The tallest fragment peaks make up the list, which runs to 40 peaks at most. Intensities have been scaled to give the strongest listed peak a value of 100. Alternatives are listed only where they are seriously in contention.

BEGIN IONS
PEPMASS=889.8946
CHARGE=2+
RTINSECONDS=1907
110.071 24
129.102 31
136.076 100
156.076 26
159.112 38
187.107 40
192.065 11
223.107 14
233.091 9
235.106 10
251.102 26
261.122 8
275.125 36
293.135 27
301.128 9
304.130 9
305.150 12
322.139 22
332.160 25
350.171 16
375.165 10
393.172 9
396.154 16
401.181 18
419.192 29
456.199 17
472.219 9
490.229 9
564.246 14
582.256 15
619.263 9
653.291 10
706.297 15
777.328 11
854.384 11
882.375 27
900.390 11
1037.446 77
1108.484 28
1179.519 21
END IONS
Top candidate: SVYSYAAPYASYYHH
P(correct): 99%
Alternatives: n/a
PTMs: none
Backbone bonds with an ion: 11 of 14
Species: Diaphorina citri
Observed mass: 1777.775 Da
Order not fixed by the main ion series: S1-V2, S4-Y5, P8-Y9
Peak identities:
110.071,immonium H
136.076,immonium Y
156.076,y1
159.112,a2
187.107,b2
223.107,YS-CO internal
233.091,YS-H2O internal
235.106,YA internal
251.102,YS internal
261.122,PY internal
275.125,y2-H2O
293.135,y2
301.128,YH internal
304.130,SYA-H2O internal
322.139,SYA internal
332.160,b3-H2O
350.171,b3
419.192,b4-H2O
456.199,y3
582.256,b5-H2O
619.263,y4
653.291,b6-H2O
706.297,y5
777.328,y6
1037.446,y8
1108.484,y9
1179.519,y10

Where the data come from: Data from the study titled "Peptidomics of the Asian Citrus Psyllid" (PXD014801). Source organism: Diaphorina citri. There was no protease digestion in this experiment. The mass spectrometer used for acquisition was Orbitrap Fusion Lumos.